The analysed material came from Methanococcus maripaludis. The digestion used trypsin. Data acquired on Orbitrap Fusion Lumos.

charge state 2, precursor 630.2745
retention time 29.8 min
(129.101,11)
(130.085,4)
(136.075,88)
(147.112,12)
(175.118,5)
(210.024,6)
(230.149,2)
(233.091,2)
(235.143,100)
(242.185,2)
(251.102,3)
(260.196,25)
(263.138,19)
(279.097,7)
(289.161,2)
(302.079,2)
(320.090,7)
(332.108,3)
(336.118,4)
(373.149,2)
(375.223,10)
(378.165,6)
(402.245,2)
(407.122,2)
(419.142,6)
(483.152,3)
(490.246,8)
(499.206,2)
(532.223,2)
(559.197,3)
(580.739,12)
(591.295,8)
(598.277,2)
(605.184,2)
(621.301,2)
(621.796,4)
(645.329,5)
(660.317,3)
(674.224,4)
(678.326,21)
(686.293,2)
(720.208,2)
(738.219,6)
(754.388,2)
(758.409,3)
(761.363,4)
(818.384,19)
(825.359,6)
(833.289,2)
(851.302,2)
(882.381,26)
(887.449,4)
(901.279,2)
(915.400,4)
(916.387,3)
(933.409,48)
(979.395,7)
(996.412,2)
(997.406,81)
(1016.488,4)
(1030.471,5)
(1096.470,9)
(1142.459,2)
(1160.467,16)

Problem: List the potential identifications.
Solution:
- VYN[+0.9840]GM[+15.9949]STDDLK (99%)

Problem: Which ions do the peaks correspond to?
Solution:
| m/z | ion |
|---|---|
| 147.112 | y1 |
| 260.196 | y2 |
| 375.223 | y3 |
| 490.246 | y4 |
| 591.295 | y5 |
| 678.326 | y6 |
| 825.359 | y7 |
| 882.381 | y8 |
| 997.406 | y9 |
| 499.206 | y9++ |
| 1160.467 | y10 |
| 580.739 | y10++ |
| 263.138 | b2 |
| 378.165 | b3 |
| 129.101 | y1-H2O |
| 130.085 | y1-NH3 |
| 242.185 | y2-H2O |
| 660.317 | y6-H2O |
| 761.363 | y7-CH4SO |
| 818.384 | y8-CH4SO |
| 933.409 | y9-CH4SO |
| 979.395 | y9-H2O |
| 1096.470 | y10-CH4SO |
| 1142.459 | y10-H2O |
| 235.143 | a2 |
| 598.277 | p-CH4SO++ |
| 251.102 | int. YN[+0.9840]-CO |
| 279.097 | int. YN[+0.9840] |
| 320.090 | int. N[+0.9840]GM[+15.9949] |
| 332.108 | int. TDD |
| 336.118 | int. YN[+0.9840]G |
| 407.122 | int. N[+0.9840]GM[+15.9949]S |
| 483.152 | int. YN[+0.9840]GM[+15.9949] |
| 136.075 | immonium Y |

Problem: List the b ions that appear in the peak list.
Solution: b2 and b3.

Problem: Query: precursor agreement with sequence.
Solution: The m/z should be 630.2766 in theory, so the error is -3.4 ppm.

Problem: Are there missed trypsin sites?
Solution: No site was missed.

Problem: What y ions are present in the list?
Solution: y1, y2, y3, y4, y5, y6, y7, y8, y9 and y10.